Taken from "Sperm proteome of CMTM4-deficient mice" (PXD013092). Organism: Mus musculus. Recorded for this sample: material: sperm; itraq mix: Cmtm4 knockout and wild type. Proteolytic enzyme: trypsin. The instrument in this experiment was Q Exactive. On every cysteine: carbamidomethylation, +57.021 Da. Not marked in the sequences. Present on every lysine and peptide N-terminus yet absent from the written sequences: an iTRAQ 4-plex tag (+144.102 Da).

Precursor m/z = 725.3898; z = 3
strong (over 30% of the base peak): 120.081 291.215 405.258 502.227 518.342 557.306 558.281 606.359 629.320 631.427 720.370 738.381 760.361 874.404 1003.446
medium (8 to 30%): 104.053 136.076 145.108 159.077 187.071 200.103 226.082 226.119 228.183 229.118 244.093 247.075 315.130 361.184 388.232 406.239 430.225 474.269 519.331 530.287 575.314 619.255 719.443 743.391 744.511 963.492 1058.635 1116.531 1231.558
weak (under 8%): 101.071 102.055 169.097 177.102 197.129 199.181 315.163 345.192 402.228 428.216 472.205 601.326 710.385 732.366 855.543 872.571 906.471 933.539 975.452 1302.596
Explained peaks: 291.215 (y1), 405.258 (y2), 518.342 (y3), 631.427 (y4), 744.511 (y5), 872.571 (y6), 1058.635 (y8), 430.225 (b3), 558.281 (b4), 629.320 (b5), 760.361 (b6), 874.404 (b7), 1003.446 (b8), 1116.531 (b9), 1231.558 (b10), 1302.596 (b11), 388.232 (y2-NH3), 855.543 (y6-NH3), 402.228 (a3), 530.287 (a4), 601.326 (a5), 732.366 (a6), 975.452 (a8), 159.077 (int DA-CO), 187.071 (int DA), 200.103 (int QA), 226.082 (int NE-H2O), 229.118 (int ID), 244.093 (int NE), 315.130 (int DAQ), 428.216 (int IDAQ), 472.205 (int NEID), 101.071 (imm Q), 102.055 (imm E), 104.053 (imm M), 145.108 (whole tag)
Top hit: GPMQAMNEIDAQLLLNK, 0.99
Mods: only the fixed ones
Precursor error: -0.1 ppm
Intensity explained: 62%
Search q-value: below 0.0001
Protein: Equatorin (Eqtn, Q9D9V2)
Protein positions: 315-331
Precursor neutral mass: 2173.148 Da
Order not fixed by the main ion series: G1-M3